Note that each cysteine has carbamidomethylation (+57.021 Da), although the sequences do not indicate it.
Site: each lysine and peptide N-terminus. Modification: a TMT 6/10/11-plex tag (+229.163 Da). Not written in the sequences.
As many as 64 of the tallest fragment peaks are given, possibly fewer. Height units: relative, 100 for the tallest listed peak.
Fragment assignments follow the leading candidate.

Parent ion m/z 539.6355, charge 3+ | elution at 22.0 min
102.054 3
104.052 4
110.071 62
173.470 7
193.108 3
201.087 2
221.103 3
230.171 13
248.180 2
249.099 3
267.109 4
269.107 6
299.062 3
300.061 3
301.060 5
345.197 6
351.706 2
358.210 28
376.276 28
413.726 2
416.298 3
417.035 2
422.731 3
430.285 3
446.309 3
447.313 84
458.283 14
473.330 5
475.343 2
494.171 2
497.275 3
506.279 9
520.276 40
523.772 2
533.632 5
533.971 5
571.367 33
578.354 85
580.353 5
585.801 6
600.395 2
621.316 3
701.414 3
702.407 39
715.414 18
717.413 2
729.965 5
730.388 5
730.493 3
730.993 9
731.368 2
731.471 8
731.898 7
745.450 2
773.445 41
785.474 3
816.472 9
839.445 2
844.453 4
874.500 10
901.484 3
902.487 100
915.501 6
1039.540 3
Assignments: 376.28 y(1) | 447.31 y(2) | 578.35 y(3) | 715.41 y(4) | 358.21 y(4)++ | 844.45 y(5) | 422.73 y(5)++ | 915.50 y(6) | 523.77 y(7)++ | 345.20 b(1) | 458.28 b(2) | 571.37 b(3) | 702.41 b(4) | 773.45 b(5) | 902.49 b(6) | 1039.54 b(7) | 520.28 b(7)++ | 585.80 b(8)++ | 621.32 b(9)++ | 413.73 y(5)-H2O++ | 430.29 a(2) | 745.45 a(5) | 533.63 precursor-H2O+++ | 201.09 internal AE | 249.10 internal EH-H2O | 267.11 internal EH | 269.11 internal HM | 102.05 imm E | 104.05 imm M | 110.07 imm H | 230.17 tag ion | 533.97 precursor-H2O+++ isotope
Best hit: DIIMAEHMAK
Estimated confidence: 99%
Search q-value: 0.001; Organism: Chlamydomonas reinhardtii

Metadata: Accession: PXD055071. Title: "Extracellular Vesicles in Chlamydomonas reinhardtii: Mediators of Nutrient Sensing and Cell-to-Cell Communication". Sample organism: Chlamydomonas reinhardtii. Sample conditions: material: extracellular vesicles from culture medium. The protease used was trypsin. Instrument = Orbitrap Fusion; fragmentation = HCD.